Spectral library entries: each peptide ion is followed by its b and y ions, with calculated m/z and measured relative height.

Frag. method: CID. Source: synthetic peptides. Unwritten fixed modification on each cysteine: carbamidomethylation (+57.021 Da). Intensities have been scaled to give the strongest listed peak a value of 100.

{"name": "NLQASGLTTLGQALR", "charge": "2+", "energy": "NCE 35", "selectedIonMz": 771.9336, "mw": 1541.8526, "peak_mz": [228.134, 288.203, 356.193, 359.240, 427.230, 430.253, 486.795, 487.299, 514.262, 515.306, 544.320, 558.822, 571.283, 594.341, 657.404, 658.370, 684.367, 714.912, 758.452, 785.415, 859.500, 886.463, 972.584, 999.547, 1029.605, 1056.568, 1116.637, 1184.627, 1187.674, 1255.664, 1315.733, 1368.748], "intensity": [2.0, 8.0, 13.0, 20.0, 14.0, 2.0, 2.0, 23.0, 8.0, 3.0, 100.0, 3.0, 5.0, 1.0, 34.0, 34.0, 20.0, 6.0, 36.0, 9.0, 64.0, 8.0, 16.0, 31.0, 39.0, 12.0, 40.0, 15.0, 33.0, 8.0, 9.0, 18.0], "label": ["b2", "y2", "b3", "y3", "b4", "y8²⁺", "y9²⁺", "y4", "b5", "y10²⁺", "y5", "y11²⁺", "b6", "y12²⁺", "y6", "y13²⁺", "b7", "y14²⁺", "y7", "b8", "y8", "b9", "y9", "b10", "y10", "b11", "y11", "b12", "y12", "b13", "y13", "b14"]}

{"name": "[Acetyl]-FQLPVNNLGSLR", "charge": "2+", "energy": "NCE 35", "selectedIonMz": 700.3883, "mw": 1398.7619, "peak_mz": [288.203, 318.145, 375.235, 431.229, 432.257, 485.277, 528.282, 541.819, 545.341, 605.849, 627.350, 659.383, 773.426, 855.436, 872.495, 968.520, 969.548, 1025.542, 1082.632, 1112.573, 1225.658], "intensity": [1.0, 35.0, 4.0, 27.0, 12.0, 9.0, 1.0, 15.0, 3.0, 10.0, 3.0, 4.0, 7.0, 3.0, 2.0, 8.0, 100.0, 3.0, 8.0, 1.0, 2.0], "label": ["y2", "b2", "y3", "b3", "y4", "y9²⁺", "b4", "y10²⁺", "y5", "y11²⁺", "b5", "y6", "y7", "b7", "y8", "b8", "y9", "b9", "y10", "b10", "b11"]}

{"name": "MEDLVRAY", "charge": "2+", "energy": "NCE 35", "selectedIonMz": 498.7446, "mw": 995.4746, "peak_mz": [182.081, 253.118, 254.648, 261.090, 311.190, 372.689, 376.117, 408.208, 409.219, 433.224, 489.201, 508.288, 588.270, 621.372, 736.399, 744.371, 815.408, 865.441], "intensity": [27.0, 10.0, 1.0, 35.0, 1.0, 4.0, 24.0, 16.0, 42.0, 2.0, 50.0, 37.0, 12.0, 18.0, 100.0, 18.0, 25.0, 17.0], "label": ["y1", "y2", "y4²⁺", "b2", "y5²⁺", "b6²⁺", "b3", "b7²⁺", "y3", "y7²⁺", "b4", "y4", "b5", "y5", "y6", "b6", "b7", "y7"]}

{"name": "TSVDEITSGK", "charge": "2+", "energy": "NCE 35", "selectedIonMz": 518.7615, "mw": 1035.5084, "peak_mz": [189.087, 204.134, 288.155, 291.166, 392.214, 403.182, 424.722, 468.238, 505.298, 532.225, 634.341, 645.309, 746.357, 749.368, 833.389, 848.436, 935.468], "intensity": [24.0, 2.0, 4.0, 14.0, 25.0, 9.0, 17.0, 3.0, 15.0, 2.0, 18.0, 6.0, 4.0, 85.0, 1.0, 100.0, 7.0], "label": ["b2", "y2", "b3", "y3", "y4", "b4", "y8²⁺", "y9²⁺", "y5", "b5", "y6", "b6", "b7", "y7", "b8", "y8", "y9"]}

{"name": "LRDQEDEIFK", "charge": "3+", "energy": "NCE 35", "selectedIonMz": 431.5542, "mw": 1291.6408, "peak_mz": [147.113, 147.594, 193.113, 204.136, 257.143, 268.658, 270.192, 294.181, 321.664, 326.171, 379.177, 385.219, 390.692, 407.265, 443.699, 454.722, 500.241, 512.235, 513.278, 536.308, 573.775, 590.286, 642.321, 651.335, 757.348, 780.377, 886.390, 999.474], "intensity": [18.0, 2.0, 1.0, 3.0, 18.0, 2.0, 25.0, 58.0, 75.0, 25.0, 70.0, 16.0, 3.0, 67.0, 17.0, 4.0, 13.0, 16.0, 43.0, 61.0, 17.0, 19.0, 17.0, 100.0, 6.0, 13.0, 7.0, 4.0], "label": ["y1", "y2²⁺", "b3²⁺", "y3²⁺", "b4²⁺", "y4²⁺", "b2", "y2", "b5²⁺", "y5²⁺", "b6²⁺", "b3", "y6²⁺", "y3", "b7²⁺", "y7²⁺", "b8²⁺", "y8²⁺", "b4", "y4", "b9²⁺", "y9²⁺", "b5", "y5", "b6", "y6", "b7", "b8"]}

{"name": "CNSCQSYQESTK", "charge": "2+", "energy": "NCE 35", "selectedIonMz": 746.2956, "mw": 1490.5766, "peak_mz": [248.160, 275.081, 335.193, 362.113, 464.235, 522.144, 565.743, 592.294, 609.259, 650.202, 666.280, 737.234, 755.357, 842.389, 900.297, 970.448, 1028.356, 1130.478, 1157.399, 1217.510, 1244.431, 1345.478], "intensity": [3.0, 9.0, 18.0, 11.0, 17.0, 5.0, 2.0, 25.0, 6.0, 9.0, 3.0, 100.0, 18.0, 47.0, 6.0, 26.0, 5.0, 23.0, 10.0, 30.0, 3.0, 3.0], "label": ["y2", "b2", "y3", "b3", "y4", "b4", "y9²⁺", "y5", "y10²⁺", "b5", "y11²⁺", "b6", "y6", "y7", "b7", "y8", "b8", "y9", "b9", "y10", "b10", "b11"]}

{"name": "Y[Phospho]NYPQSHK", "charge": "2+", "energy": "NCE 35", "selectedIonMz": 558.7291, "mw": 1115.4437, "peak_mz": [250.135, 284.172, 358.080, 371.204, 380.193, 437.214, 485.676, 499.262, 521.143, 596.315, 618.196, 746.255, 759.378, 833.287, 873.421, 970.345], "intensity": [1.0, 3.0, 47.0, 11.0, 5.0, 6.0, 2.0, 6.0, 52.0, 100.0, 1.0, 4.0, 36.0, 2.0, 2.0, 5.0], "label": ["y4²⁺", "y2", "b2", "y3", "y6²⁺", "y7²⁺", "b7²⁺", "y4", "b3", "y5", "b4", "b5", "y6", "b6", "y7", "b7"]}

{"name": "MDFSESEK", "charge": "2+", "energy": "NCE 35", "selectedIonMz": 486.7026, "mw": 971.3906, "peak_mz": [247.075, 363.187, 394.143, 492.230, 579.262, 610.218, 726.330, 826.292, 841.357], "intensity": [39.0, 8.0, 11.0, 2.0, 25.0, 1.0, 100.0, 2.0, 55.0], "label": ["b2", "y3", "b3", "y4", "y5", "b5", "y6", "b7", "y7"]}